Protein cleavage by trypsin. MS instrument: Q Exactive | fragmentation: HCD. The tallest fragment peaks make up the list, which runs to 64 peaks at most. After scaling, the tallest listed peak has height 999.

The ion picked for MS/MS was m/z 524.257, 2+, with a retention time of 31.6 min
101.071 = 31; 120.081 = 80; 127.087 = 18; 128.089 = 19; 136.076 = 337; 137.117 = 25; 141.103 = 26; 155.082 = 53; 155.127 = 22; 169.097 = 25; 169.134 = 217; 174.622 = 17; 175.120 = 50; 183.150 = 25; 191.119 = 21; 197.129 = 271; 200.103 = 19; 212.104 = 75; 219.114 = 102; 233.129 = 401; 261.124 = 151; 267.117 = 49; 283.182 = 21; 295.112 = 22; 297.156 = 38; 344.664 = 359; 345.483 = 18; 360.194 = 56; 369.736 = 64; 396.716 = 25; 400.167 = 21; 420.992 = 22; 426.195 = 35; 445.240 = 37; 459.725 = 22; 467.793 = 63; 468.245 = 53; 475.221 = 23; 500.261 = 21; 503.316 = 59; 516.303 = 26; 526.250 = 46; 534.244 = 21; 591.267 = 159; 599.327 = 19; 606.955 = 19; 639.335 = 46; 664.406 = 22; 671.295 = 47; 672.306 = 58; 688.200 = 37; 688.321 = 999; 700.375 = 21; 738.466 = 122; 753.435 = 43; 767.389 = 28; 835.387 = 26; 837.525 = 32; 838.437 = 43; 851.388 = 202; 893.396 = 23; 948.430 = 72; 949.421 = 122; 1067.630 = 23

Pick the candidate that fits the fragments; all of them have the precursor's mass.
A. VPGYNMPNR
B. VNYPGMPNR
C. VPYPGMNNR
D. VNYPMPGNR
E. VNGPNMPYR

Candidate C. Ion matches (b and y): 5 for A, 2 for B, 10 for C, 2 for D and 2 for E.

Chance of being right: 99%
Interpreted peaks: 127.09 = int PG-CO; 136.08 = immonium Y; 155.08 = int PG; 169.13 = a2; 175.12 = y1; 197.13 = b2; 233.13 = int PY-CO; 261.12 = int PY; 344.66 = y6 2+; 360.19 = b3; 400.17 = int PGMN; 426.20 = y7 2+; 534.24 = y4; 591.27 = y5; 671.30 = y6-NH3; 688.32 = y6; 851.39 = y7; 948.43 = y8